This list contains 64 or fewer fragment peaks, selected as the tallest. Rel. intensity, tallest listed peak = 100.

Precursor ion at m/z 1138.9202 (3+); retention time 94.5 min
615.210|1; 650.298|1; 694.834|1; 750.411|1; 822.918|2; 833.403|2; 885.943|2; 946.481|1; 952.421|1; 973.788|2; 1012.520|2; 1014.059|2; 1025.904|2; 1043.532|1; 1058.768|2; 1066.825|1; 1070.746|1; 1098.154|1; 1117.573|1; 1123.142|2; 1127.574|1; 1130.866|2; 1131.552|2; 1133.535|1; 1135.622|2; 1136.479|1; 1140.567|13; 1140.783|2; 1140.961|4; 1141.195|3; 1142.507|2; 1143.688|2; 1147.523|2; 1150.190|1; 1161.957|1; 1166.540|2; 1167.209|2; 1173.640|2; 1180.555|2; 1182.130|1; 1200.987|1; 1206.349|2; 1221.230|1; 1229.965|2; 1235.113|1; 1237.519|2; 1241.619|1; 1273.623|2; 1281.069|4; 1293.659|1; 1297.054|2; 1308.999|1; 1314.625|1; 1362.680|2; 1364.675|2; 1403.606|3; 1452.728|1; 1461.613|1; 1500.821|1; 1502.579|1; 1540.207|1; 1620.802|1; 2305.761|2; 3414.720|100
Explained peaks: 694.834 b13^2+, 822.918 y15^2+, 833.403 b7, 885.943 b17^2+, 946.481 y8, 1117.573 precursor-64^3+, 1127.574 y21^2+, 1235.113 b24^2+, 1620.802 b31^2+
Best hit: ERESFLAPSSGVQPTLAM(ox)PNIAVGQNVTVTER
Estimated confidence: 60%

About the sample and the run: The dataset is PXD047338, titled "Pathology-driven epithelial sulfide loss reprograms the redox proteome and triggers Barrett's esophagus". The biological material was derived from Homo sapiens. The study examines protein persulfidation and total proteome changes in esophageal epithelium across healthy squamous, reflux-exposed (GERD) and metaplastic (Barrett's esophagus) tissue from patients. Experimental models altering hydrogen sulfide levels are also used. Sample conditions: material: esophageal biopsy. Protease: trypsin. Spectrometer: timsTOF Pro 2.